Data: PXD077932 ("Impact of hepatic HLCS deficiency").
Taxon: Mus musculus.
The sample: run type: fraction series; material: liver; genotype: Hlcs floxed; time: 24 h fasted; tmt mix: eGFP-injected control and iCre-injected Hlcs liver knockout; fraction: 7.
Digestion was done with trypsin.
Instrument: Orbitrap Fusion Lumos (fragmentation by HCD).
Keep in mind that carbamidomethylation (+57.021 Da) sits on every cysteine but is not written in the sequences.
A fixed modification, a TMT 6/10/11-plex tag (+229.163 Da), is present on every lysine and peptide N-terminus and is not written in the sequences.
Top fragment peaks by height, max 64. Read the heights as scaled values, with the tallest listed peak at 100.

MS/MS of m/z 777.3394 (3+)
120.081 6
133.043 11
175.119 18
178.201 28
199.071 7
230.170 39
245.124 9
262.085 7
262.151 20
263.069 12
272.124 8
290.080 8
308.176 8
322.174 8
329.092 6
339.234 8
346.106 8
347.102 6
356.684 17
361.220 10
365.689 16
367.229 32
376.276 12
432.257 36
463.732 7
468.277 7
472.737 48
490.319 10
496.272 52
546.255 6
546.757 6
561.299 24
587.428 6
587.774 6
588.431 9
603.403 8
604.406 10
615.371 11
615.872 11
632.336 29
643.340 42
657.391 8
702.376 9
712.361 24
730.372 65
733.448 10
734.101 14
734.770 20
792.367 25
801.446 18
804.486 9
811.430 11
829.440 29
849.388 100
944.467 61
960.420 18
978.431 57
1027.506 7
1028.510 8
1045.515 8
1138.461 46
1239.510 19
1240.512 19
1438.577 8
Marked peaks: y1 +R (175.119), y2 +S (262.151), y3 +V (361.220), y4 +A (432.257), y5 +E (561.299), y6 +A (632.336), y7 +C (792.367), y8 +G (849.388), y9 +E (978.431), y10 +C (1138.461), y11 +T (1239.510), b1 +H (367.229), b2 +E (496.272), b3 +F (643.340), b3++ (322.174), b4 +S (730.372), b4++ (365.689), b5 +V (829.440), b6 +D (944.467), b6++ (472.737), b7++ +M(+15.99) (546.255), y2-NH3 (245.124), y9-H2O (960.420), b4-H2O (712.361), b4-H2O++ (356.684), b5-H2O (811.430), b6-H2O++ (463.732), b7-CH4SO (1027.506), b8-H2O++ (587.774), a1 (339.234), a2 (468.277), a4 (702.376), a5 (801.446), internal TC (262.085), internal DM(+15.99) (263.069), internal AEA (272.124), internal CE (290.080), internal CEG-H2O (329.092), internal CEG (347.102), Imm-F (120.081), Imm-C(cam) (133.043), cleaved tag (230.170), b7++ isotope (546.757), b7-CH4SO isotope (1028.510), y11 isotope (1240.512)
Peptide candidates:
* HEFSVDM(+15.99)TCEGCAEAVSR (0.99)
Modifications: oxidation on M7; Error: -0.5 ppm; Explained intensity: 83%; Cleavages seen: 17 of 17; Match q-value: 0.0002; Taxon: Mus musculus; Order not fixed by the main ion series: none